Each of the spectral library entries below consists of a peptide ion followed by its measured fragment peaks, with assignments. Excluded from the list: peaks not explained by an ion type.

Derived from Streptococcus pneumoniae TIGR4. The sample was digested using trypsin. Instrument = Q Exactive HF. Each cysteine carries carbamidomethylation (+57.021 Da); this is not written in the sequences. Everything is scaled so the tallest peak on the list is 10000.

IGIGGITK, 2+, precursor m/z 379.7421
86.097   10000 (immonium L/I)
248.161   1842 (y2+)
475.288   1194 (y5+)
645.392   956 (y7+)
171.113   856 (b2+)
285.156   804 (int GIGG)
143.118   709 (a2+)
370.245   656 (a5+)
147.113   449 (y1+)
228.135   438 (int GIG)
129.103   373 (y1-H2O+)
230.150   369 (y2-H2O+)
588.375   362 (y6+)
329.185   355 (int GGIT)
418.269   219 (y4+)
398.239   176 (b5+)
130.087   164 (y1-NH3+)
84.081   158 (immonium K-NH3)
361.249   141 (y3+)
Certainty: 0.99

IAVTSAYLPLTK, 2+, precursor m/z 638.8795
458.298   10000 (y4+)
185.128   8418 (b2+)
157.133   3923 (a2+)
248.158   2209 (y2+)
892.500   1771 (y8+)
993.566   1689 (y9+)
734.453   1526 (y6+)
201.123   1176 (int VT)
440.287   1063 (y4-H2O+)
173.128   1018 (int VT-CO)
211.142   956 (int LP)
322.138   884 (int SAY)
805.484   852 (y7+)
136.074   789 (immonium Y)
272.160   724 (int AVT)
Certainty: 0.99